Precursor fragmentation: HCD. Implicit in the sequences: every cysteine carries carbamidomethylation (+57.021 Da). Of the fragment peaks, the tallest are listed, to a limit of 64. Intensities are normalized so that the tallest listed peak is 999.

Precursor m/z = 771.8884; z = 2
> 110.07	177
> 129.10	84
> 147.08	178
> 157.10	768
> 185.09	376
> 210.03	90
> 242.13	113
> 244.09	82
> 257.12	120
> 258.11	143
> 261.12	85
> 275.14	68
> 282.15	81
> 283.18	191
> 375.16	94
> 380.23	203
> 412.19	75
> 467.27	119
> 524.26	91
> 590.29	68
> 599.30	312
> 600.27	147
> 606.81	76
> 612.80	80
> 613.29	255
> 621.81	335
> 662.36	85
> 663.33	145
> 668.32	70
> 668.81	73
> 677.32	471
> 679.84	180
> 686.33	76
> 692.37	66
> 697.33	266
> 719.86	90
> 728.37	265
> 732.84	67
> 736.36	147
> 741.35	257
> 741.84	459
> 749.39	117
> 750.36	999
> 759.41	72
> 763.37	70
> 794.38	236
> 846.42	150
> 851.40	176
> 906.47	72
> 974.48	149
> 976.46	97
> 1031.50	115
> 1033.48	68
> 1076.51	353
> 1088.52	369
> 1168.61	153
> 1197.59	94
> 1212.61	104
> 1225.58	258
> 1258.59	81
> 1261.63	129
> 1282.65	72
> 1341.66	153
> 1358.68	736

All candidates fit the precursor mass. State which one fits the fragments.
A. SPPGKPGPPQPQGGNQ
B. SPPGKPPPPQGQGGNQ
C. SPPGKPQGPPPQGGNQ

Final answer: C, SPPGKPQGPPPQGGNQ. b and y ions that find a matching peak: 14 for A, 13 for B and 19 for C.

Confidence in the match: 99%
Annotated peaks:
157.10: a2
1358.68: y14
185.09: b2
1076.51: y11
697.33: y7
728.37: y15 2+
794.38: y8
380.23: int. PPGK
283.18: int. PGK
679.84: y14 2+
147.08: y1
851.40: y9
1168.61: b12
1341.66: y14-NH3
600.27: y6
1261.63: y13
467.27: b5
749.39: b8
375.16: y4
719.86: y15-NH3 2+
261.12: y2
244.09: y2-NH3
282.15: b3
1282.65: b14
763.37: prec-NH3 2+
692.37: b7